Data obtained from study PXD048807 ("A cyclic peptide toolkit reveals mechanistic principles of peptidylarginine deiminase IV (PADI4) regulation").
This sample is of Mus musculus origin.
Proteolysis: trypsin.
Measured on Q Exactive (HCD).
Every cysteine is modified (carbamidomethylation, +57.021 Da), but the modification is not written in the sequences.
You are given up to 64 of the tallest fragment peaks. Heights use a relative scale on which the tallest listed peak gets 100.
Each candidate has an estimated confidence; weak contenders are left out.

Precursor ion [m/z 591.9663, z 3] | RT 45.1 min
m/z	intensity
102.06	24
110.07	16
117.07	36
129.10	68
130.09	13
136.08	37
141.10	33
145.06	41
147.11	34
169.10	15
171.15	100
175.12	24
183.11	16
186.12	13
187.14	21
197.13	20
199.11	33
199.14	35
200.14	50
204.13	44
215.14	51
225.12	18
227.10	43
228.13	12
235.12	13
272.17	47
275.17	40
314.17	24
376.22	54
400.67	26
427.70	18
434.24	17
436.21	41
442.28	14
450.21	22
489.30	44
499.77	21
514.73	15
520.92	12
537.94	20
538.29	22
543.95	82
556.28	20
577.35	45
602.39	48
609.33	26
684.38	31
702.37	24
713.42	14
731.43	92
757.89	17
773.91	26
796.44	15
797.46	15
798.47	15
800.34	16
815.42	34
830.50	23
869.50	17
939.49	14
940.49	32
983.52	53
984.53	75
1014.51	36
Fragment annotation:
ion	m/z
E immonium	102.06
a(2)	117.07
y(1)-H2O	129.10
y(1)-NH3	130.09
b(2)	145.06
y(1)	147.11
y(2)-H2O	186.12
y(2)	204.13
y(3)	275.17
y(4)	376.22
y(5)	489.30
y(15)^3+	543.95
y(6)	602.39
y(13)^2+	702.37
y(7)-H2O	713.42
y(7)	731.43
y(14)-H2O^2+	757.89
y(15)^2+	815.42
y(8)	830.50
Potential peptides:
#1 GSPESKDNEVELLTAGK: 99%
Formula: C74H124N20O30 | Error: -1.2 ppm | Matched intensity: 37% | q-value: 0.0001 | Protein match: Midasin (Mdn1, A2ANY6) | Order not shown by the fragments: G1-S2, P3-E4, S5-E9